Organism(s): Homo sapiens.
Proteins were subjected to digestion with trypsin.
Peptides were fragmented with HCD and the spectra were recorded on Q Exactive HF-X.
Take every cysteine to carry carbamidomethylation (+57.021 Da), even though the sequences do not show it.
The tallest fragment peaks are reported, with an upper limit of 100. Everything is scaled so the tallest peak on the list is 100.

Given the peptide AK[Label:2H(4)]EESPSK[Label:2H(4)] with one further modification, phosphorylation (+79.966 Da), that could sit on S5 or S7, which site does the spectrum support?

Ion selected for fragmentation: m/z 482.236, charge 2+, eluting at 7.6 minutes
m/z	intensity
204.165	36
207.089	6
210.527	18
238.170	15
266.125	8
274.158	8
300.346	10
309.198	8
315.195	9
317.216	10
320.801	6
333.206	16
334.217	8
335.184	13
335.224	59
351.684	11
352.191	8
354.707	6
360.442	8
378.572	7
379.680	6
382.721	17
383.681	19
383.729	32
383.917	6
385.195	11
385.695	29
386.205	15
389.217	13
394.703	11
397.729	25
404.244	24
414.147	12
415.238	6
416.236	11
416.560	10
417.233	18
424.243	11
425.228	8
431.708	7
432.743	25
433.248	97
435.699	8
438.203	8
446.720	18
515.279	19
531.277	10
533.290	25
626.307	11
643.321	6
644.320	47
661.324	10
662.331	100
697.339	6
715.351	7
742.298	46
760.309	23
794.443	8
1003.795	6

Take y2 at 238.170 and y3 at 335.224: this evidence fits S5 and not S7. The modification resides on S5; written in full, AK[Label:2H(4)]EES[Phospho]PSK[Label:2H(4)].

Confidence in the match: 99%
Marked peaks: {"b2": 204.165, "y2": 238.170, "b3-H2O": 315.195, "y3-H2O": 317.216, "b3": 333.206, "y3": 335.224, "y7-H3PO4(2+)": 397.729, "y4-H3PO4": 404.244, "prec-H3PO4(2+)": 433.248, "y7-NH3(2+)": 438.203, "y7(2+)": 446.720, "b5-H3PO4": 531.277, "y5-H3PO4": 533.290, "y6-H3PO4": 662.331, "b7-H3PO4": 715.351, "y6-H2O": 742.298, "y6": 760.309}